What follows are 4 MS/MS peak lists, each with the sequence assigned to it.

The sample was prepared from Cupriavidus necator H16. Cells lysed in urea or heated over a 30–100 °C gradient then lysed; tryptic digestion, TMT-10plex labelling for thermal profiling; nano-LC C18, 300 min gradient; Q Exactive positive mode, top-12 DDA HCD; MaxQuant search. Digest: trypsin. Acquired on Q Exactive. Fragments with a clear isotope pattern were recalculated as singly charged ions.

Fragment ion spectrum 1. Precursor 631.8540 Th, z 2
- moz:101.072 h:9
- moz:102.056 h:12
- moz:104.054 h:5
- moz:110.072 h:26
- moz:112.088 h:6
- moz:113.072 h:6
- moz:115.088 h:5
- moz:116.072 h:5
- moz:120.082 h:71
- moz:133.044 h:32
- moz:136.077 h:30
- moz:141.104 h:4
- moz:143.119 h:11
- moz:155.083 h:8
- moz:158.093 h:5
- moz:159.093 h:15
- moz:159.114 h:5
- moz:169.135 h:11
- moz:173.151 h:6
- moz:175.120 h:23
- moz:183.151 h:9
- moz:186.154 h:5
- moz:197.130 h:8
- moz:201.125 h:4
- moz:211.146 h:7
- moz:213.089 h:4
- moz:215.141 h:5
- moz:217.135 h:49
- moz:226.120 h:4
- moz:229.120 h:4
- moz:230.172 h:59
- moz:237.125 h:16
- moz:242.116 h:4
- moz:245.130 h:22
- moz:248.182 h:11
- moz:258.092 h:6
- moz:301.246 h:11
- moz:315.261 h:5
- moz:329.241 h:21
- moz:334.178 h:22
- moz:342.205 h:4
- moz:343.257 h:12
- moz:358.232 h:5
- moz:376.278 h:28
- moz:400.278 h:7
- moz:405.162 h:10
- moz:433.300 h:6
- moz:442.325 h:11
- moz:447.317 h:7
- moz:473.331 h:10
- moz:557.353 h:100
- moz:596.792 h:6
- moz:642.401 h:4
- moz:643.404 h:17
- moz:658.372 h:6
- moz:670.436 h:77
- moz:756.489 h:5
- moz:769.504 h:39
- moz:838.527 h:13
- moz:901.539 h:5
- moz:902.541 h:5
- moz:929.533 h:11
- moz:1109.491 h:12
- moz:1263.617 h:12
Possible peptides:
  (tmt)-VIDLVC(cam)PFA, 0.99
Peak assignments:
- moz:101.072 h:9 label:?
- moz:102.056 h:12 label:?
- moz:104.054 h:5 label:?
- moz:110.072 h:26 label:?
- moz:112.088 h:6 label:?
- moz:113.072 h:6 label:?
- moz:115.088 h:5 label:?
- moz:116.072 h:5 label:?
- moz:120.082 h:71 label:imm F
- moz:133.044 h:32 label:imm C(cam)
- moz:136.077 h:30 label:?
- moz:141.104 h:4 label:?
- moz:143.119 h:11 label:?
- moz:155.083 h:8 label:?
- moz:158.093 h:5 label:?
- moz:159.093 h:15 label:?
- moz:159.114 h:5 label:?
- moz:169.135 h:11 label:?
- moz:173.151 h:6 label:?
- moz:175.120 h:23 label:?
- moz:183.151 h:9 label:?
- moz:186.154 h:5 label:?
- moz:197.130 h:8 label:?
- moz:201.125 h:4 label:?
- moz:211.146 h:7 label:?
- moz:213.089 h:4 label:?
- moz:215.141 h:5 label:?
- moz:217.135 h:49 label:?
- moz:226.120 h:4 label:?
- moz:229.120 h:4 label:?
- moz:230.172 h:59 label:whole tag
- moz:237.125 h:16 label:y2
- moz:242.116 h:4 label:?
- moz:245.130 h:22 label:?
- moz:248.182 h:11 label:?
- moz:258.092 h:6 label:?
- moz:301.246 h:11 label:a1
- moz:315.261 h:5 label:?
- moz:329.241 h:21 label:b1
- moz:334.178 h:22 label:y3
- moz:342.205 h:4 label:int IDL
- moz:343.257 h:12 label:?
- moz:358.232 h:5 label:?
- moz:376.278 h:28 label:?
- moz:400.278 h:7 label:?
- moz:405.162 h:10 label:int C(cam)PF
- moz:433.300 h:6 label:?
- moz:442.325 h:11 label:b2
- moz:447.317 h:7 label:?
- moz:473.331 h:10 label:?
- moz:557.353 h:100 label:b3
- moz:596.792 h:6 label:?
- moz:642.401 h:4 label:?
- moz:643.404 h:17 label:?
- moz:658.372 h:6 label:?
- moz:670.436 h:77 label:b4
- moz:756.489 h:5 label:?
- moz:769.504 h:39 label:b5
- moz:838.527 h:13 label:?
- moz:901.539 h:5 label:a6
- moz:902.541 h:5 label:a6 13C
- moz:929.533 h:11 label:b6
- moz:1109.491 h:12 label:?
- moz:1263.617 h:12 label:?

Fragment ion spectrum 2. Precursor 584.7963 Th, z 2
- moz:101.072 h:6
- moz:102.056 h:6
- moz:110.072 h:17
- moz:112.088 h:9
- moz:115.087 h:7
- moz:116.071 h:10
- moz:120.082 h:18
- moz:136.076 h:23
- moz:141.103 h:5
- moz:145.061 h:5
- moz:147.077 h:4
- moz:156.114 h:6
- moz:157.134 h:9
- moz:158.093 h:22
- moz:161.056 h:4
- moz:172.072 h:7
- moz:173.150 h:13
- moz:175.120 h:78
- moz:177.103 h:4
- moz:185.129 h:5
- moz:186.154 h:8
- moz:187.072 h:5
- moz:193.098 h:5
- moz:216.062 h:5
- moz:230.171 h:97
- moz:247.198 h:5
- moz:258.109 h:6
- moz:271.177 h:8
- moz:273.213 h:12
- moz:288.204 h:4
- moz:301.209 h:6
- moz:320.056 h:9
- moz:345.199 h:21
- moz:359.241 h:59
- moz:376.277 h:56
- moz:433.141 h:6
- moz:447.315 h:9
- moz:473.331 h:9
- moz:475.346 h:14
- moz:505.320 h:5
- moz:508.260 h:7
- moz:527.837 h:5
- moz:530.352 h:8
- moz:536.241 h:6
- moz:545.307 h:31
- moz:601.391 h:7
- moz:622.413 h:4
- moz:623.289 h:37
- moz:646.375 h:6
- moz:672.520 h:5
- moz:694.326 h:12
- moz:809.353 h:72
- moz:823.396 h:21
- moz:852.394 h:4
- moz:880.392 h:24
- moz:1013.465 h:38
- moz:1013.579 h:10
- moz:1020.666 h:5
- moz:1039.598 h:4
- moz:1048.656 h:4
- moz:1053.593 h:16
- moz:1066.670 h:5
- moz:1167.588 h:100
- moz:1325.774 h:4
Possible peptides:
  (tmt)-DYDADALR with an M+1 precursor, 0.99
Peak assignments:
- moz:101.072 h:6 label:?
- moz:102.056 h:6 label:?
- moz:110.072 h:17 label:?
- moz:112.088 h:9 label:imm R-NH3
- moz:115.087 h:7 label:?
- moz:116.071 h:10 label:?
- moz:120.082 h:18 label:?
- moz:136.076 h:23 label:imm Y
- moz:141.103 h:5 label:?
- moz:145.061 h:5 label:?
- moz:147.077 h:4 label:?
- moz:156.114 h:6 label:?
- moz:157.134 h:9 label:int AL-CO
- moz:158.093 h:22 label:y1-NH3
- moz:161.056 h:4 label:?
- moz:172.072 h:7 label:?
- moz:173.150 h:13 label:?
- moz:175.120 h:78 label:y1
- moz:177.103 h:4 label:?
- moz:185.129 h:5 label:int AL
- moz:186.154 h:8 label:?
- moz:187.072 h:5 label:int DA
- moz:193.098 h:5 label:?
- moz:216.062 h:5 label:?
- moz:230.171 h:97 label:whole tag
- moz:247.198 h:5 label:?
- moz:258.109 h:6 label:int ADA
- moz:271.177 h:8 label:y2-NH3
- moz:273.213 h:12 label:?
- moz:288.204 h:4 label:y2
- moz:301.209 h:6 label:?
- moz:320.056 h:9 label:?
- moz:345.199 h:21 label:b1
- moz:359.241 h:59 label:y3
- moz:376.277 h:56 label:?
- moz:433.141 h:6 label:?
- moz:447.315 h:9 label:?
- moz:473.331 h:9 label:?
- moz:475.346 h:14 label:?
- moz:505.320 h:5 label:?
- moz:508.260 h:7 label:b2
- moz:527.837 h:5 label:?
- moz:530.352 h:8 label:?
- moz:536.241 h:6 label:?
- moz:545.307 h:31 label:y5
- moz:601.391 h:7 label:?
- moz:622.413 h:4 label:?
- moz:623.289 h:37 label:b3
- moz:646.375 h:6 label:?
- moz:672.520 h:5 label:?
- moz:694.326 h:12 label:b4
- moz:809.353 h:72 label:b5
- moz:823.396 h:21 label:y7
- moz:852.394 h:4 label:a6
- moz:880.392 h:24 label:b6
- moz:1013.465 h:38 label:?
- moz:1013.579 h:10 label:?
- moz:1020.666 h:5 label:?
- moz:1039.598 h:4 label:?
- moz:1048.656 h:4 label:?
- moz:1053.593 h:16 label:?
- moz:1066.670 h:5 label:?
- moz:1167.588 h:100 label:precursor
- moz:1325.774 h:4 label:?

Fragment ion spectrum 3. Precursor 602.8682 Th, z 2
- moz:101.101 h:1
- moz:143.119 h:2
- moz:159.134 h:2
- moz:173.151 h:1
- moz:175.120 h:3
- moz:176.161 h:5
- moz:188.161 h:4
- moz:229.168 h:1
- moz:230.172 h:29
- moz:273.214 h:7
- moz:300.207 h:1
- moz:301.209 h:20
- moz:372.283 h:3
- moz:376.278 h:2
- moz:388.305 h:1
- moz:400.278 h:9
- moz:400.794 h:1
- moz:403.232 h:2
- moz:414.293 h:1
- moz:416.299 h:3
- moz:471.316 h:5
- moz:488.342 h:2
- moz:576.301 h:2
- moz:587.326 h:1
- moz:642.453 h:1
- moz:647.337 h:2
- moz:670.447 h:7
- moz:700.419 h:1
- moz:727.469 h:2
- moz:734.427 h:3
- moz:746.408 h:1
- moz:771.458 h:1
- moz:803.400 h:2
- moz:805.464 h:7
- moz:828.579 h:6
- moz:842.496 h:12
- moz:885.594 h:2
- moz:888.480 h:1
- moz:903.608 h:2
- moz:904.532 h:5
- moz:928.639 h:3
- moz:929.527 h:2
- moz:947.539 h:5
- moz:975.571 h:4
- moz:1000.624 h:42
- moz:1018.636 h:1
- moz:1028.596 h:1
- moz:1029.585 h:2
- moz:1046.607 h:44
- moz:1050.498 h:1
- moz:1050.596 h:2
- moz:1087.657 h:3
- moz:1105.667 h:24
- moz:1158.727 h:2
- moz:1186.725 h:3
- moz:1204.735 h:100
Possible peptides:
  (tmt)-AVAK(tmt)GDSV, 0.99
Peak assignments:
- moz:101.101 h:1 label:?
- moz:143.119 h:2 label:?
- moz:159.134 h:2 label:?
- moz:173.151 h:1 label:?
- moz:175.120 h:3 label:?
- moz:176.161 h:5 label:?
- moz:188.161 h:4 label:?
- moz:229.168 h:1 label:?
- moz:230.172 h:29 label:whole tag
- moz:273.214 h:7 label:a1
- moz:300.207 h:1 label:?
- moz:301.209 h:20 label:b1
- moz:372.283 h:3 label:a2
- moz:376.278 h:2 label:?
- moz:388.305 h:1 label:?
- moz:400.278 h:9 label:b2
- moz:400.794 h:1 label:?
- moz:403.232 h:2 label:y6^2+
- moz:414.293 h:1 label:?
- moz:416.299 h:3 label:?
- moz:471.316 h:5 label:b3
- moz:488.342 h:2 label:?
- moz:576.301 h:2 label:?
- moz:587.326 h:1 label:?
- moz:642.453 h:1 label:?
- moz:647.337 h:2 label:?
- moz:670.447 h:7 label:?
- moz:700.419 h:1 label:?
- moz:727.469 h:2 label:?
- moz:734.427 h:3 label:y5
- moz:746.408 h:1 label:?
- moz:771.458 h:1 label:?
- moz:803.400 h:2 label:?
- moz:805.464 h:7 label:y6
- moz:828.579 h:6 label:b4
- moz:842.496 h:12 label:?
- moz:885.594 h:2 label:b5
- moz:888.480 h:1 label:?
- moz:903.608 h:2 label:?
- moz:904.532 h:5 label:y7
- moz:928.639 h:3 label:?
- moz:929.527 h:2 label:?
- moz:947.539 h:5 label:?
- moz:975.571 h:4 label:?
- moz:1000.624 h:42 label:b6
- moz:1018.636 h:1 label:?
- moz:1028.596 h:1 label:?
- moz:1029.585 h:2 label:?
- moz:1046.607 h:44 label:?
- moz:1050.498 h:1 label:?
- moz:1050.596 h:2 label:?
- moz:1087.657 h:3 label:b7
- moz:1105.667 h:24 label:?
- moz:1158.727 h:2 label:?
- moz:1186.725 h:3 label:?
- moz:1204.735 h:100 label:precursor

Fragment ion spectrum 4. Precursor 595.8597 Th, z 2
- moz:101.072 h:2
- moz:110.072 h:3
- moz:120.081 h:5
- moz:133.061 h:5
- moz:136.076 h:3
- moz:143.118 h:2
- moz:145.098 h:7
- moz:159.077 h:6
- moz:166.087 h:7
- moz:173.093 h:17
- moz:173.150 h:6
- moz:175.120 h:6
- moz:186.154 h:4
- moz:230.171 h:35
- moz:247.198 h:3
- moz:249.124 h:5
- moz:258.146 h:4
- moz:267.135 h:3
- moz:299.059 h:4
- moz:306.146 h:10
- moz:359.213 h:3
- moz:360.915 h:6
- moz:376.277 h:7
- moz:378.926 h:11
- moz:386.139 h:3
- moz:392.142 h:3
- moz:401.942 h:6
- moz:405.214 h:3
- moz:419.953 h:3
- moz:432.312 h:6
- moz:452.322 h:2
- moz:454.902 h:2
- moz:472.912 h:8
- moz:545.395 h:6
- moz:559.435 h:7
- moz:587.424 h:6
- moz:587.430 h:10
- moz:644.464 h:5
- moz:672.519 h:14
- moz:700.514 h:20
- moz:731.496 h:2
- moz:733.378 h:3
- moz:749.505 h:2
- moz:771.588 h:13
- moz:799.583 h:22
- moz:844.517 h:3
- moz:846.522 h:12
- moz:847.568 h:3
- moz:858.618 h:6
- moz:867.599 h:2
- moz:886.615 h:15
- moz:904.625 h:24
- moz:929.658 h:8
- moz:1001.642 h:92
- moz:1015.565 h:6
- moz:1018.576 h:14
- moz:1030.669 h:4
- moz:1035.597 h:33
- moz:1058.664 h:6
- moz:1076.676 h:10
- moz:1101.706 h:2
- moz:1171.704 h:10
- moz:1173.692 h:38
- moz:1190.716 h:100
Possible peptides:
  (tmt)-K(tmt)IVSDGN, 0.95
Peak assignments:
- moz:101.072 h:2 label:?
- moz:110.072 h:3 label:?
- moz:120.081 h:5 label:?
- moz:133.061 h:5 label:y1
- moz:136.076 h:3 label:?
- moz:143.118 h:2 label:?
- moz:145.098 h:7 label:?
- moz:159.077 h:6 label:?
- moz:166.087 h:7 label:?
- moz:173.093 h:17 label:?
- moz:173.150 h:6 label:?
- moz:175.120 h:6 label:?
- moz:186.154 h:4 label:?
- moz:230.171 h:35 label:whole tag
- moz:247.198 h:3 label:?
- moz:249.124 h:5 label:?
- moz:258.146 h:4 label:?
- moz:267.135 h:3 label:?
- moz:299.059 h:4 label:?
- moz:306.146 h:10 label:?
- moz:359.213 h:3 label:?
- moz:360.915 h:6 label:?
- moz:376.277 h:7 label:?
- moz:378.926 h:11 label:?
- moz:386.139 h:3 label:?
- moz:392.142 h:3 label:y4
- moz:401.942 h:6 label:?
- moz:405.214 h:3 label:?
- moz:419.953 h:3 label:?
- moz:432.312 h:6 label:?
- moz:452.322 h:2 label:?
- moz:454.902 h:2 label:?
- moz:472.912 h:8 label:?
- moz:545.395 h:6 label:?
- moz:559.435 h:7 label:a1
- moz:587.424 h:6 label:?
- moz:587.430 h:10 label:b1
- moz:644.464 h:5 label:?
- moz:672.519 h:14 label:a2
- moz:700.514 h:20 label:b2
- moz:731.496 h:2 label:?
- moz:733.378 h:3 label:?
- moz:749.505 h:2 label:?
- moz:771.588 h:13 label:a3
- moz:799.583 h:22 label:b3
- moz:844.517 h:3 label:?
- moz:846.522 h:12 label:?
- moz:847.568 h:3 label:?
- moz:858.618 h:6 label:a4
- moz:867.599 h:2 label:?
- moz:886.615 h:15 label:b4
- moz:904.625 h:24 label:?
- moz:929.658 h:8 label:?
- moz:1001.642 h:92 label:b5
- moz:1015.565 h:6 label:?
- moz:1018.576 h:14 label:?
- moz:1030.669 h:4 label:a6
- moz:1035.597 h:33 label:?
- moz:1058.664 h:6 label:b6
- moz:1076.676 h:10 label:?
- moz:1101.706 h:2 label:?
- moz:1171.704 h:10 label:?
- moz:1173.692 h:38 label:?
- moz:1190.716 h:100 label:precursor